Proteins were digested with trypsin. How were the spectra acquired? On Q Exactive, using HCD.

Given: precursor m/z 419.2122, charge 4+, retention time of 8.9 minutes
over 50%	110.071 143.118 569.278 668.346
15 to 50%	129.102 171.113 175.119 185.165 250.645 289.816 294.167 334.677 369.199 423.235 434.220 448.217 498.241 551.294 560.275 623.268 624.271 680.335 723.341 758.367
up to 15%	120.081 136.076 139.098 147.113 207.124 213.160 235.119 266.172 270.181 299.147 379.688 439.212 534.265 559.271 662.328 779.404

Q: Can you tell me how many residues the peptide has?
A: 13 residues long.

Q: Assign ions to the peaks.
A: 175.119 = y1, 423.235 = y3, 551.294 = y4, 680.335 = y5, 779.404 = y6, 294.167 = b2, 758.367 = b6, 379.688 = b6^2, 448.217 = b7^2, 299.147 = b7^3, 534.265 = y4-NH3, 662.328 = y5-H2O, 439.212 = b7-H2O^2, 266.172 = a2, 110.071 = H immonium, 120.081 = F immonium

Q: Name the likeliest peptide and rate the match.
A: RHPHTEHVQ(+0.98)QTFR, probability 0.95

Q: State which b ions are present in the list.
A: b2, b6 and b7.

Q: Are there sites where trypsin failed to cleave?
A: 1 found, after R1.